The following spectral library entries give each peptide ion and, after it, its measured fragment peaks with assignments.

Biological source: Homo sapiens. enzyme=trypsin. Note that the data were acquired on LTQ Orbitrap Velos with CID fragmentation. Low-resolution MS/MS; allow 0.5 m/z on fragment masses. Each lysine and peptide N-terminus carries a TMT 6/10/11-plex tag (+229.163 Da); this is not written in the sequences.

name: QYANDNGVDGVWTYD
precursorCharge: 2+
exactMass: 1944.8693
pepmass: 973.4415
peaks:
* 376.36 -> 70
* 398.17 -> 58 "y3"
* 432.39 -> 71
* 433.37 -> 999
* 434.36 -> 140
* 525.81 -> 49
* 530.39 -> 45
* 547.49 -> 49
* 548.33 -> 363
* 549.29 -> 56
* 561.54 -> 48
* 584.23 -> 236 "y4"
* 585.21 -> 103 "y4 isotope"
* 592.34 -> 42 "b3"
* 619.08 -> 45
* 661.50 -> 80
* 662.52 -> 60
* 670.49 -> 263
* 671.49 -> 89
* 673.44 -> 70
* 682.01 -> 147
* 705.60 -> 66
* 706.53 -> 86 "b4"
* 743.39 -> 46
* 744.43 -> 48
* 753.89 -> 80
* 775.07 -> 255
* 778.44 -> 43
* 786.98 -> 41
* 814.52 -> 109
* 815.71 -> 55
* 816.63 -> 190
* 818.81 -> 71
* 821.49 -> 56 "b5"
* 825.68 -> 180
* 855.33 -> 144 "y7"
* 856.33 -> 71 "y7 isotope"
* 859.53 -> 43
* 873.62 -> 285
* 874.54 -> 74
* 875.51 -> 174
* 884.46 -> 55
* 889.77 -> 70
* 898.08 -> 862
* 899.19 -> 82
* 906.93 -> 65
* 914.50 -> 56
* 929.20 -> 126
* 935.57 -> 54 "b6"
* 937.52 -> 65
* 941.20 -> 57
* 992.51 -> 60 "b7"
* 1011.57 -> 63 "y9"
* 1091.56 -> 202 "b8"
* 1092.61 -> 74 "b8 isotope"
* 1206.59 -> 68 "b9"
* 1207.59 -> 76
* 1344.73 -> 48 "b11-H2O"
* 1362.05 -> 50
* 1362.69 -> 462 "b11"
* 1363.68 -> 389 "b11 isotope"
* 1364.72 -> 43
* 1548.73 -> 212 "b12"
* 1549.82 -> 91 "b12 isotope"
Posterior probability: 99%

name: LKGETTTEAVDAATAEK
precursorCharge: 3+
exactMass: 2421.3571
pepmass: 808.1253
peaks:
* 376.29 -> 149 "y1"
* 443.73 -> 43
* 487.32 -> 60 "y2-H2O"
* 494.33 -> 36 "b5^2+"
* 505.30 -> 297 "y2"
* 506.35 -> 45 "y2 isotope"
* 544.98 -> 69
* 573.43 -> 44
* 575.38 -> 33
* 576.35 -> 343 "y3"
* 577.39 -> 93 "y3 isotope"
* 583.45 -> 41
* 586.43 -> 46
* 595.40 -> 90 "b7^2+"
* 645.97 -> 63
* 651.11 -> 91 "b8-H2O^2+"
* 659.96 -> 626 "b8^2+"
* 660.96 -> 42
* 677.42 -> 493 "y4"
* 678.42 -> 137 "y4 isotope"
* 695.51 -> 999 "b9^2+"
* 696.57 -> 103
* 730.40 -> 48 "y5-H2O"
* 731.31 -> 53
* 736.04 -> 39
* 745.10 -> 674 "b10^2+"
* 746.04 -> 71
* 748.44 -> 317 "y5"
* 749.44 -> 140 "y5 isotope"
* 784.35 -> 29
* 819.48 -> 203 "y6"
* 820.46 -> 86 "y6 isotope"
* 829.25 -> 29
* 838.07 -> 755 "b12^2+"
* 838.93 -> 110
* 864.85 -> 43
* 873.62 -> 633 "b13^2+"
* 874.46 -> 69
* 901.89 -> 60
* 915.16 -> 171 "b14-H2O^2+"
* 915.91 -> 47
* 916.56 -> 63 "y7-H2O"
* 917.47 -> 32
* 924.22 -> 290 "b14^2+"
* 925.05 -> 38
* 934.47 -> 372 "y7"
* 935.46 -> 105 "y7 isotope"
* 936.59 -> 32
* 937.89 -> 28
* 950.61 -> 250 "b15-H2O^2+"
* 951.54 -> 30
* 959.72 -> 140 "b15^2+"
* 987.72 -> 30 "b5"
* 1015.54 -> 40
* 1024.28 -> 196 "b16^2+"
* 1025.10 -> 27
* 1032.53 -> 28
* 1033.48 -> 98 "y8"
* 1034.48 -> 51 "y8 isotope"
* 1104.60 -> 47 "y9"
* 1105.64 -> 41 "y9 isotope"
* 1124.20 -> 29
* 1132.84 -> 85
* 1133.65 -> 59
Posterior probability: 99%